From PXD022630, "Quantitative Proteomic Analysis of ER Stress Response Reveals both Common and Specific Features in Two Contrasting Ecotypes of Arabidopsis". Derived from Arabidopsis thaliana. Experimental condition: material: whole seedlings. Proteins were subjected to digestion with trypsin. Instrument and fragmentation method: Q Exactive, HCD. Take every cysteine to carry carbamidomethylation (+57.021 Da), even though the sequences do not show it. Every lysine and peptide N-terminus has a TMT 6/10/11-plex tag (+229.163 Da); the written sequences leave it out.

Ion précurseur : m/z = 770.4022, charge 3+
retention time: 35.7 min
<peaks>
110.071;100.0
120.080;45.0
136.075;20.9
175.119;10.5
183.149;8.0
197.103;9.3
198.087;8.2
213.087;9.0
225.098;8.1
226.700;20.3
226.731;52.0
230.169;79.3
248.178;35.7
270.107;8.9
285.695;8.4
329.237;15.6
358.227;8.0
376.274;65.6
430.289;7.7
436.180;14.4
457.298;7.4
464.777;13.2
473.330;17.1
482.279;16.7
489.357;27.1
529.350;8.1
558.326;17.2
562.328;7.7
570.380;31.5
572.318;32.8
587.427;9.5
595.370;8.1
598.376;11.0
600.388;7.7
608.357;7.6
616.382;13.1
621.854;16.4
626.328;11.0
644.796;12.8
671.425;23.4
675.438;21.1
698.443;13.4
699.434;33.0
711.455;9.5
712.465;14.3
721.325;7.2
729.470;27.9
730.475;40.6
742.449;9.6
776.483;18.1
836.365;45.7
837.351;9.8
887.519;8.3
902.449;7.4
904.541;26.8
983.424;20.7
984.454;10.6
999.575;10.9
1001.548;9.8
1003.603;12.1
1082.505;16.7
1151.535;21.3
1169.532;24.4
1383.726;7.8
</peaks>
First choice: TTCEDFVSHVQTWLK, probability 0.99
PTMs: only the fixed ones; Theoretical neutral mass: 2308.1927 Da; Bond coverage: 11 of 14; Observed mass: 2308.185 Da; Order not shown by the fragments: T1-E4
Identified fragments: imm H = 110.071; whole tag = 230.169; y1 = 376.274; b5 = 836.365; imm F = 120.080; y2 = 489.357; y5 = 904.541; b8 = 1169.532; b8-H2O = 1151.535; y3 = 675.438; b6 = 983.424; y4 = 776.483; b7 = 1082.505; b9-H2O(2+) = 644.796; y6 = 1003.603; y5-NH3 = 887.519; y7-NH3(2+) = 562.328; b4 = 721.325